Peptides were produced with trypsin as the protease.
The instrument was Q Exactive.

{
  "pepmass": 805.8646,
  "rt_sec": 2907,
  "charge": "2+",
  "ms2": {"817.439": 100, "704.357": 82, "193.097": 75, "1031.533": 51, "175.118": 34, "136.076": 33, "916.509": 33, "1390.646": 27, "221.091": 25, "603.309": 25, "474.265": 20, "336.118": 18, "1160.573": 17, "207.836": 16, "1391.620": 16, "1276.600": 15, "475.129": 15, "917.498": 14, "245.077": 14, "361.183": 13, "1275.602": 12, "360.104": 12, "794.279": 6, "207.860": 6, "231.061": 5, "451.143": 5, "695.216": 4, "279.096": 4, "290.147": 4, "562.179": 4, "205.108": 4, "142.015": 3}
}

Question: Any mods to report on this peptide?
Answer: Yes: deamidation on Q5.

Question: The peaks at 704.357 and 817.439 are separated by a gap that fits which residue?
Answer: Observed 113.082, residue mass 113.084, matched to leucine or isoleucine (L/I).

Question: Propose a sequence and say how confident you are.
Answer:
1. GYDDQ[Deamidated]DVLTELADR - 99%

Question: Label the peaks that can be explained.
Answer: 175.118 is y1 | 290.147 is y2 | 361.183 is y3 | 474.265 is y4 | 603.309 is y5 | 704.357 is y6 | 817.439 is y7 | 916.509 is y8 | 1031.533 is y9 | 1160.573 is y10 | 1275.602 is y11 | 1390.646 is y12 | 221.091 is b2 | 336.118 is b3 | 451.143 is b4 | 695.216 is b6 | 794.279 is b7 | 562.179 is b5-18 | 193.097 is a2 | 231.061 is internal DD | 245.077 is internal DQ[Deamidated] | 279.096 is internal YD | 360.104 is internal DDQ[Deamidated] | 475.129 is internal DDQ[Deamidated]D | 136.076 is imm Y | 1276.600 is y11 isotope

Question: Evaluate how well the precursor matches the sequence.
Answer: theoretical_mz=805.8627; error=+2.4 ppm.

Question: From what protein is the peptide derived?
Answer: CRP/FNR family transcriptional regulator (RAM_07715, A0A9R0U704), residues 116 to 129 (not unique: other genes encoding it, 1).

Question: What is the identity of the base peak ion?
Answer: The peak at m/z 817.439 is the ion y7, which here means the last 7 residues (LTELADR), charge 1+.

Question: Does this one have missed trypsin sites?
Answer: No missed sites.